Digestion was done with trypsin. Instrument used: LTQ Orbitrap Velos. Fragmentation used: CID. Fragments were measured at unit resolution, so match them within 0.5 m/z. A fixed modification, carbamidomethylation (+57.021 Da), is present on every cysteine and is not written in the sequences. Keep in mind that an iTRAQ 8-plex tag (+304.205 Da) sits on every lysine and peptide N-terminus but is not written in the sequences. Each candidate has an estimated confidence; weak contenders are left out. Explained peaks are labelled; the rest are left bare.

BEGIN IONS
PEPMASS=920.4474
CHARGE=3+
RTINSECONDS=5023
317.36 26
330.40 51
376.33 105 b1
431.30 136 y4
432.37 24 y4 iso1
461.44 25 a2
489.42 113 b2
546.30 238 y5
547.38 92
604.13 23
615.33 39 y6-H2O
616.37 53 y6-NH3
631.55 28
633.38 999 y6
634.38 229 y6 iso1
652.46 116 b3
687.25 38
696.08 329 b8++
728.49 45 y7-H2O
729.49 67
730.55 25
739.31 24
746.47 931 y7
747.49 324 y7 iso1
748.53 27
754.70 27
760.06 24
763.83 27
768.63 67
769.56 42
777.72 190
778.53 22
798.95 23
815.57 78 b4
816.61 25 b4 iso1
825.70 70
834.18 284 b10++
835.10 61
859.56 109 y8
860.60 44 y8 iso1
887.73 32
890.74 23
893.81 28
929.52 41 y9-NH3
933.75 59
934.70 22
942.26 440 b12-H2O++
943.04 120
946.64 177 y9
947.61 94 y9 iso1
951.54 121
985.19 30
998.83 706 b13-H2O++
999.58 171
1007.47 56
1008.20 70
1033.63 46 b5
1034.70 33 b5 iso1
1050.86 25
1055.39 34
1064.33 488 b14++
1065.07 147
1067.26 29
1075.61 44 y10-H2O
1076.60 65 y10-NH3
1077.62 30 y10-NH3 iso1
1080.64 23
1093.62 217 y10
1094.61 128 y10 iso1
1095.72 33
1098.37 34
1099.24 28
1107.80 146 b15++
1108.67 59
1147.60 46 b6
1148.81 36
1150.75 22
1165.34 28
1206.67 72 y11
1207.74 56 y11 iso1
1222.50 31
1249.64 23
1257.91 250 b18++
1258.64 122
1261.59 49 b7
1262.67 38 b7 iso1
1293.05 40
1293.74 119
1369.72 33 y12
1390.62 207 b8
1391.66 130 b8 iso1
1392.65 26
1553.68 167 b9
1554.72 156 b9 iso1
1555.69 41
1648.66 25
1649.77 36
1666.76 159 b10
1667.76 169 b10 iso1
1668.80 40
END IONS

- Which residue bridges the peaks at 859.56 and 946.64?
  The two peaks differ by 87.08; this matches serine (S), residue mass 87.03.

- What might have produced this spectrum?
  ALYYW(+31.99)NNEYIM(+15.99)SLISDNAAR
Match probability: 90%
Close rivals: none